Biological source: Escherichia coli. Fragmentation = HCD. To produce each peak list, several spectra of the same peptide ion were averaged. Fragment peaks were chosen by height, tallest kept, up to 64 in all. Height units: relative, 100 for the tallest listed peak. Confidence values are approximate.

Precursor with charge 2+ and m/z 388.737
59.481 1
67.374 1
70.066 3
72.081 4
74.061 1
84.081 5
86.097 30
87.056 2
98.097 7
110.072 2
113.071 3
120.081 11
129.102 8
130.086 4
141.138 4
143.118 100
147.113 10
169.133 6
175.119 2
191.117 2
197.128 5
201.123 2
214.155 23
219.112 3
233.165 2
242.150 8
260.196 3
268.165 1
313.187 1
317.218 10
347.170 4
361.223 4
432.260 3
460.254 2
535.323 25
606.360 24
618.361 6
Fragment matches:
* 147.113 = y1
* 260.196 = y2
* 317.218 = y3
* 535.323 = y5
* 268.165 = y5^2
* 606.360 = y6
* 242.150 = b2
* 460.254 = b4
* 129.102 = y1-18
* 130.086 = y1-17
* 143.118 = a1
* 214.155 = a2
* 361.223 = a3
* 432.260 = a4
* 191.117 = AF-28 internal
* 219.112 = AF internal
* 347.170 = AFAG internal
* 84.081 = immonium K-17
* 86.097 = immonium L/I
* 120.081 = immonium F
Sequence: (cam)-LAFAGLK, 0.99
Modified residues: carbamidomethylation on the N-terminus
Formula: C37H61N9O9
Order not fixed by the main ion series: F3-A4